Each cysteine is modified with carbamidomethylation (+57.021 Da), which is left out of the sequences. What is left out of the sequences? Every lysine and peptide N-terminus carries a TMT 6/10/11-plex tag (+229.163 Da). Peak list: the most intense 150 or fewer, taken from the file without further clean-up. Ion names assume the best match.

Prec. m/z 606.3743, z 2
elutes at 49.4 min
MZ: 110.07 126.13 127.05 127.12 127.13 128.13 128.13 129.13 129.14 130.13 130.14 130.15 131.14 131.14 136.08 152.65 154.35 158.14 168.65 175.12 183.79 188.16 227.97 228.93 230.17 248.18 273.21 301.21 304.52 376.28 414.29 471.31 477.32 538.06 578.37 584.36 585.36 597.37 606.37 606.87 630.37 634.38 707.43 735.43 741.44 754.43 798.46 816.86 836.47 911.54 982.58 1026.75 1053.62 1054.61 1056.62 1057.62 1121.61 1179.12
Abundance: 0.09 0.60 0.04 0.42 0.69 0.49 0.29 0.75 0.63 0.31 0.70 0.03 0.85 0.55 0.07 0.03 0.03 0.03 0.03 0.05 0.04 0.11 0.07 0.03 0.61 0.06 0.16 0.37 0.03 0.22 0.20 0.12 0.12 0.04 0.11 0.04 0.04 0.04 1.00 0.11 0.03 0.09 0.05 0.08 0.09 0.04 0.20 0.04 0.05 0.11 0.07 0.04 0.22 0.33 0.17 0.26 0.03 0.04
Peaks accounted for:
606.37,parent^2+
131.14,reporter
129.13,reporter
130.14,reporter
127.13,reporter
129.14,reporter
230.17,cleaved tag
126.13,reporter
131.14,reporter
128.13,reporter
127.12,reporter
301.21,b1
130.13,reporter
128.13,reporter
376.28,y1
798.46,y5
414.29,b2
273.21,a1
471.31,b3
477.32,y2
911.54,y6
606.87,parent^2+ 13C
578.37,y3
634.38,b4
741.44,y4
735.43,b5
136.08,Y immonium
707.43,a5
836.47,b6
597.37,parent-H2O^2+
130.15,reporter
Potential peptides:
1) ALGYTTK (prob. 99%)
Theoretical neutral mass: 1210.7327 Da; Explained intensity: 83%; Backbone bonds with an ion: 6 of 6; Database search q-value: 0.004; Protein's organism: Drosophila melanogaster; Precursor neutral mass: 1210.734 Da; Order taken from the database: none

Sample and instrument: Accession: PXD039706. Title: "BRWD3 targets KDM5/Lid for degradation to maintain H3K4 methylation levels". This sample is of Drosophila melanogaster origin. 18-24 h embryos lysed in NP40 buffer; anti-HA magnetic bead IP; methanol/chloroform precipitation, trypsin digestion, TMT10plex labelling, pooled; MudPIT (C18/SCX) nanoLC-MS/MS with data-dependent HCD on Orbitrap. Protease used: trypsin. Spectra were recorded on Orbitrap Fusion using HCD fragmentation.